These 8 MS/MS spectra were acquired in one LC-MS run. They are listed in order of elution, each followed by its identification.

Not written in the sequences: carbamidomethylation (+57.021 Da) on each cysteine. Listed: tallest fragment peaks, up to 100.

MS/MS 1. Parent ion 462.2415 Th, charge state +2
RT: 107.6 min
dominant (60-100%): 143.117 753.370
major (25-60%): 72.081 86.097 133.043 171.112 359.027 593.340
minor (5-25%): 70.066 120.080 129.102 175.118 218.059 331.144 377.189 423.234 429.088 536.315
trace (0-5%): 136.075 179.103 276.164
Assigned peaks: 143.117 is a2 | 753.370 is y6 | 86.097 is imm. L/I | 72.081 is imm. V | 593.340 is y5 | 133.043 is imm. C(cam) | 171.112 is b2 | 423.234 is y3 | 377.189 is y6 2+ | 120.080 is imm. F | 175.118 is y1 | 331.144 is b3 | 536.315 is y4 | 218.059 is int. CG | 276.164 is y2
Top candidate: AVCGLFTR, probability 99%
Bonds covered: 6 of 7
Organism: Pseudomonas putida
Observed mass: 922.468 Da

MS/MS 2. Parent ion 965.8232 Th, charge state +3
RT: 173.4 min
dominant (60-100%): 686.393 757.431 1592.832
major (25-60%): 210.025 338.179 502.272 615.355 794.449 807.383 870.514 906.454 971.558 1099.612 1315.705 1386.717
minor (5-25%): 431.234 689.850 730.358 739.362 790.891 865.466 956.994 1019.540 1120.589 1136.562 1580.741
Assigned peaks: 757.431 is y7 | 686.393 is y6 | 502.272 is y4 | 870.514 is y8 | 971.558 is y9 | 615.355 is y5 | 794.449 is b8 | 1099.612 is y10 | 1386.717 is y13 | 431.234 is y3 | 790.891 is b15 2+ | 689.850 is b13 2+
Top candidate: VRPGSPVTPEETQMASEQTLAALAQQR, probability 90%
Bonds covered: 12 of 26
Organism: Pseudomonas putida
Observed mass: 2894.448 Da
Looks chimeric with: DGTCDLQEGENPDANCTLVMDAETLK (3+), giving 807.383 is y7 | 906.454 is y8 | 1019.540 is y9 | 1120.589 is y10

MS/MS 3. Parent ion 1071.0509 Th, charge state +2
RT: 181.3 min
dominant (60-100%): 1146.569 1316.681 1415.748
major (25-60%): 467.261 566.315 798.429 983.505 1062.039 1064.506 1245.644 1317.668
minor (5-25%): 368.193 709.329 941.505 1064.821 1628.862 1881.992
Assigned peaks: 1146.569 is y11 | 1316.681 is y13 | 1415.748 is y14 | 983.505 is y10 | 798.429 is y7 | 467.261 is int. PGVNV | 1245.644 is y12 | 1628.862 is y16 | 368.193 is int. PGVN | 941.505 is y19 2+ | 1881.992 is y19 | 709.329 is b7-NH3
Top candidate: QMPGVNVVAVYGGAPMGPQLR, probability 90%
Bonds covered: 8 of 20
Organism: Pseudomonas putida
Observed mass: 2140.087 Da

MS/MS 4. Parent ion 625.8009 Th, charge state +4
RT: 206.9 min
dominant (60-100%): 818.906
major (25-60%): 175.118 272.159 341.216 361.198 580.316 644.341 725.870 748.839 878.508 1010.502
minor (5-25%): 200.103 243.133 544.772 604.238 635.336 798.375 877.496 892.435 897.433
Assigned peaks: 818.906 is y14 2+ | 725.870 is y12 2+ | 175.118 is y1 | 580.316 is y10 2+ | 644.341 is y11 2+ | 892.435 is y15 2+ | 604.238 is b6 | 635.336 is y11-H2O 2+
Top candidate: SCLAGDIFGEYQFDRPLAIGDR, probability 90%
Bonds covered: 7 of 21
Organism: Pseudomonas putida
Observed mass: 2499.174 Da

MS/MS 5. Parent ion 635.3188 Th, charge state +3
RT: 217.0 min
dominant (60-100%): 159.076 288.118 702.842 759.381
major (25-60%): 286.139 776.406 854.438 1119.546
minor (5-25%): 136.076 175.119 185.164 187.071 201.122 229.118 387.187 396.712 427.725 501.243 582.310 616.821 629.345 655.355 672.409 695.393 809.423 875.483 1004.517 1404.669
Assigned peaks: 288.118 is b3 | 702.842 is y11 2+ | 759.381 is y12 2+ | 159.076 is b2 | 776.406 is y5 | 286.139 is int. GEV | 1119.546 is y8 | 175.119 is y1 | 616.821 is y9 2+ | 229.118 is int. EV | 875.483 is y6 | 387.187 is b4 | 629.345 is y4 | 187.071 is int. GE | 1004.517 is y7 | 201.122 is int. EV-CO | 501.243 is y3 | 136.076 is imm. Y | 1404.669 is y11
Top candidate: TGEVLGDLDEVFKYYR, probability 99%
Bonds covered: 12 of 15
Organism: Pseudomonas putida
Observed mass: 1902.935 Da

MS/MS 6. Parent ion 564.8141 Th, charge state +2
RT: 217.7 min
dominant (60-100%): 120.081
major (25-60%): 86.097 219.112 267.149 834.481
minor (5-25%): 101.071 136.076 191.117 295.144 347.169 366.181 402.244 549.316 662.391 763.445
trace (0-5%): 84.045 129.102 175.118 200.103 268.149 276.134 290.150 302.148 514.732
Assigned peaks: 120.081 is imm. F | 267.149 is a2 | 86.097 is imm. L/I | 834.481 is y8 | 219.112 is int. FA | 295.144 is b2 | 549.316 is y5 | 366.181 is b3 | 763.445 is y7 | 191.117 is int. FA-CO | 402.244 is y4 | 662.391 is y6 | 175.118 is y1
Top candidate: FFATLFGLGR, probability 99%
Bonds covered: 6 of 9
Organism: Pseudomonas putida
Observed mass: 1127.614 Da

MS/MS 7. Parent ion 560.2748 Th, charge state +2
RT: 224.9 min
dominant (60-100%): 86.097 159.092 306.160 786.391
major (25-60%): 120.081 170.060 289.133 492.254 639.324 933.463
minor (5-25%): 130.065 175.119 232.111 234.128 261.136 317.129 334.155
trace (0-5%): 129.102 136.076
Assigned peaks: 786.391 is y6 | 159.092 is imm. W | 306.160 is a2 | 639.324 is y5 | 933.463 is y7 | 120.081 is imm. F | 492.254 is y4 | 334.155 is b2 | 175.119 is y1 | 136.076 is imm. Y
Top candidate: WFFFGPYR, probability 99%
Bonds covered: 5 of 7
Organism: Pseudomonas putida
Observed mass: 1118.535 Da

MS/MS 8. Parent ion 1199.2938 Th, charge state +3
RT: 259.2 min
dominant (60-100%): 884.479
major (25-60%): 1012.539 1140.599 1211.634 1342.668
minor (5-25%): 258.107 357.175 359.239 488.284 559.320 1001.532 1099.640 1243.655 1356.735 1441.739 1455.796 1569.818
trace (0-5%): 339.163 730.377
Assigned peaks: 884.479 is y8 | 1342.668 is y12 | 1012.539 is y9 | 1211.634 is y11 | 1140.599 is y10 | 1441.739 is y13 | 559.320 is y5 | 357.175 is b3 | 258.107 is b2 | 1356.735 is b12 | 359.239 is y3 | 1243.655 is b11 | 1001.532 is b9 | 488.284 is y4 | 1455.796 is b13 | 1569.818 is y14 | 730.377 is b6 | 339.163 is b3-H2O
Top candidate: QEVPLYGTLLELVSEINQQVMAQQPEVAEALR, probability 99%
Bonds covered: 17 of 31
Organism: Pseudomonas putida
Observed mass: 3594.860 Da

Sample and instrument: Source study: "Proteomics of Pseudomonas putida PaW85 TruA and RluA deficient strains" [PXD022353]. This one is from Pseudomonas putida KT2440. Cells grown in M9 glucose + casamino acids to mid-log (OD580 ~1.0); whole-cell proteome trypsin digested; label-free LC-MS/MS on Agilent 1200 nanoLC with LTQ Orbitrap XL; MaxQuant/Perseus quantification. Experimental condition: strain: PaW85 (KT2440 isogenic); material: whole cells; genotype: rluA deletion; medium: M9 glucose + casamino acids; time: mid-log phase. The digest was prepared with trypsin. The instrument used was LTQ Orbitrap XL.